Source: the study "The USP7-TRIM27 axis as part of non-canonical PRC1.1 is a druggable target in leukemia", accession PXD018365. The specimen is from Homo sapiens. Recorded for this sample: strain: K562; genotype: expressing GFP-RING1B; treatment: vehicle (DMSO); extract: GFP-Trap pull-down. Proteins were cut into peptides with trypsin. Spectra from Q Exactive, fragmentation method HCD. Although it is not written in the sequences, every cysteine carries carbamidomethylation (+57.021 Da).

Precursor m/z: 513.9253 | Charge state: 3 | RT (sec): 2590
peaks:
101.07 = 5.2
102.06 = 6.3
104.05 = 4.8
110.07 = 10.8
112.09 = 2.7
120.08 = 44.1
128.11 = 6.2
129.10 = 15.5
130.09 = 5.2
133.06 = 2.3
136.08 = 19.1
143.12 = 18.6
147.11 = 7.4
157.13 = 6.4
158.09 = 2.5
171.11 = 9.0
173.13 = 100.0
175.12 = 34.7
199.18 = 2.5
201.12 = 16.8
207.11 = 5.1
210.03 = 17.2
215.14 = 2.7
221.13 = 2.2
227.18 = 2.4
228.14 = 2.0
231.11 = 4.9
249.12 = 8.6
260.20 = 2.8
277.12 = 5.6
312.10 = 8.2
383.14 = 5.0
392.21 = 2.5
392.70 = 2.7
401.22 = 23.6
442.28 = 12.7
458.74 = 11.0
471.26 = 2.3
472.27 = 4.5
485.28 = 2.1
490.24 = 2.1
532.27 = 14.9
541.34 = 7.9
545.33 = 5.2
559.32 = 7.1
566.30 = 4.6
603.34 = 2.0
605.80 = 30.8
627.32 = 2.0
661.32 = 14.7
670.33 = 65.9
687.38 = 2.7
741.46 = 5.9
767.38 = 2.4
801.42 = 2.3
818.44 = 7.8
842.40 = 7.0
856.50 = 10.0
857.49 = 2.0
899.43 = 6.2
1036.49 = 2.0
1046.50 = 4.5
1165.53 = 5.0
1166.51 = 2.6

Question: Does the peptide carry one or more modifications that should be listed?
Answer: Nope.

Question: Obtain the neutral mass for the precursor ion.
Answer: 1538.754 Da, calculated as (m/z − 1.00728) × 3.

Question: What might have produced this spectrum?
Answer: SIEFFDQNRLDR
Reliability: confident, 99%

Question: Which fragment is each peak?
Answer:
mz,ion
101.07,imm Q
102.06,imm E
112.09,imm R-NH3
120.08,imm F
158.09,y1-NH3
173.13,a2
175.12,y1
201.12,b2
249.12,internal EF-CO
277.12,internal EF
392.21,y6-H2O++
401.22,y6++
458.74,y7++
532.27,y8++
605.80,y9++
661.32,y10-H2O++
670.33,y10++
899.43,y7-NH3
1046.50,y8-NH3

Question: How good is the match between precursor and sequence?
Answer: Since the calculated m/z is 513.9232, the error works out to +4.1 ppm.

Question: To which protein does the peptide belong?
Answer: Polycomb complex protein BMI-1 (BMI1, P35226), residues 134 to 145.